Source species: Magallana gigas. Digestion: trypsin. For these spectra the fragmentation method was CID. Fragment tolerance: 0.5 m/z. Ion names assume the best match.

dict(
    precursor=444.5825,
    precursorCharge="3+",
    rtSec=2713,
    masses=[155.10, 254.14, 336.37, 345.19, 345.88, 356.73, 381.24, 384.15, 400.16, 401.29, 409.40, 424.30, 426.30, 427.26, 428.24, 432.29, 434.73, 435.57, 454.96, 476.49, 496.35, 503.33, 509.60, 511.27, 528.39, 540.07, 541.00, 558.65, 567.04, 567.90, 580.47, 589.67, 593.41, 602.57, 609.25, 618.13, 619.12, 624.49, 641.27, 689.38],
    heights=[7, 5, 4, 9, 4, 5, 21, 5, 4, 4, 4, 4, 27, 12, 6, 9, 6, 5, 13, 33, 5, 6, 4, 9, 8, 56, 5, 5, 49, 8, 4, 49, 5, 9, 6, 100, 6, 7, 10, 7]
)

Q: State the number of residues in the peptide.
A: Residue count: 14.

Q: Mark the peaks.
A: 381.24 = y3 +SFK, 496.35 = y4 +D, 624.49 = y5 +K, 426.30 = y8++ +GGL, 454.96 = y9++ +G, 540.07 = y11++ +GL, 589.67 = y12++ +V, 618.13 = y13++ +G, 155.10 = b2 +PG, 254.14 = b3 +V, 424.30 = b5 +GL, 476.49 = b11++, 593.41 = b13++ +SF

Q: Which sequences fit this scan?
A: PGVGLGGGLKDSFK (secure)

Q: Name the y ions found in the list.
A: y3, y4, y5, y8, y9, y11, y12 and y13.

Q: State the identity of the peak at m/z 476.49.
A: m/z 476.49: b11++, the first 11 residues (PGVGLGGGLKD), charge 2+.

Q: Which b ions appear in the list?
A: b2, b3, b5, b11 and b13.